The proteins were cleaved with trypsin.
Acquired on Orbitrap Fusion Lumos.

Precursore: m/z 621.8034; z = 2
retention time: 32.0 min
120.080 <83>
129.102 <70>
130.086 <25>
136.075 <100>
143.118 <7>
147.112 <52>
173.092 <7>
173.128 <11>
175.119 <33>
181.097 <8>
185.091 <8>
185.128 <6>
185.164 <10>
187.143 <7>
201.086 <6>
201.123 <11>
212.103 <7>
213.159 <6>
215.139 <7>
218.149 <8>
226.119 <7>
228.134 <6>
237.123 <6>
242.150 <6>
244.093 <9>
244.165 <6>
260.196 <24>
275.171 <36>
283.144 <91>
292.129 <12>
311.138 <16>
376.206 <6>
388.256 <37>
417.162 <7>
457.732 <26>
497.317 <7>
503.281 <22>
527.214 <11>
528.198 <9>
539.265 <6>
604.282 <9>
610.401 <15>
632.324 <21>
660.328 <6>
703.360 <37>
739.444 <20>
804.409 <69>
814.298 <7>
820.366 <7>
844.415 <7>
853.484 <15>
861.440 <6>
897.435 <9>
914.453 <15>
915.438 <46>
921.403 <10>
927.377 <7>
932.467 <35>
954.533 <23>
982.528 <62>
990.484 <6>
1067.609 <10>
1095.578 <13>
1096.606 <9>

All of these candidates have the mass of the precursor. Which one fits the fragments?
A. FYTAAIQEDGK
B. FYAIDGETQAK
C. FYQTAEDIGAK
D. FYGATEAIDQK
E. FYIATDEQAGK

FYQTAEDIGAK, option C.

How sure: 99%
Assignments: 147.112 -> y1 | 218.149 -> y2 | 275.171 -> y3 | 388.256 -> y4 | 503.281 -> y5 | 632.324 -> y6 | 703.360 -> y7 | 804.409 -> y8 | 932.467 -> y9 | 311.138 -> b2 | 129.102 -> y1-H2O | 130.086 -> y1-NH3 | 201.123 -> y2-NH3 | 914.453 -> y9-H2O | 915.438 -> y9-NH3 | 457.732 -> y9-H2O++ | 539.265 -> y10-H2O++ | 283.144 -> a2 | 173.092 -> int(TA) | 201.086 -> int(AE) | 242.150 -> int(IGA) | 292.129 -> int(YQ) | 417.162 -> int(TAED) | 120.080 -> immonium F | 136.075 -> immonium Y